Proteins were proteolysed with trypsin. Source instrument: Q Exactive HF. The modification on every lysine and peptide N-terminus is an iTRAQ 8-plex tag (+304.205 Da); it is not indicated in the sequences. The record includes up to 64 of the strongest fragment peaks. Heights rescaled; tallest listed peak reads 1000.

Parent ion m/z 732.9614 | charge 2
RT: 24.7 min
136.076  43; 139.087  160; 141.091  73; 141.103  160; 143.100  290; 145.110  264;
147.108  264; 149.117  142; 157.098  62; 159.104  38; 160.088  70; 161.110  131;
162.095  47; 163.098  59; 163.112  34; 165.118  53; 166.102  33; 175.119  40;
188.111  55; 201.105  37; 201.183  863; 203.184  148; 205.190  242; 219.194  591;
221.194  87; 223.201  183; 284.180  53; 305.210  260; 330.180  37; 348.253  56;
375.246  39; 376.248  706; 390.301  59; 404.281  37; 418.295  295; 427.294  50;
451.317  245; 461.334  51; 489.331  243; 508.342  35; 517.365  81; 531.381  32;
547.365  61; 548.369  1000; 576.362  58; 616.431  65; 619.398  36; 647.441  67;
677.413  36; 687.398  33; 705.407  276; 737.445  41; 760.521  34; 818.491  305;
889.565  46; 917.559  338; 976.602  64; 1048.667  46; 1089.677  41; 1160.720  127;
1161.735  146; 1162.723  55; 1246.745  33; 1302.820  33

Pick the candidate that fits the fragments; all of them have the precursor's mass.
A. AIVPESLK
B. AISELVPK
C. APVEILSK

Option B. Match counts for b and y ions: 5 for A, 13 for B and 3 for C.

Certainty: 0.99
Fragment assignments: y_2 at 548.369, b_1 at 376.248, b_6 at 917.559, b_5 at 818.491, b_4 at 705.407, cleaved tag at 305.210, y_1 at 451.317, b_2 at 489.331, y_3 at 647.441, y_6 at 976.602, b_3 at 576.362, a_1 at 348.253, a_2 at 461.334, y_5 at 889.565, y_7 at 1089.677, a_4 at 677.413, y_4 at 760.521, b_4-H2O at 687.398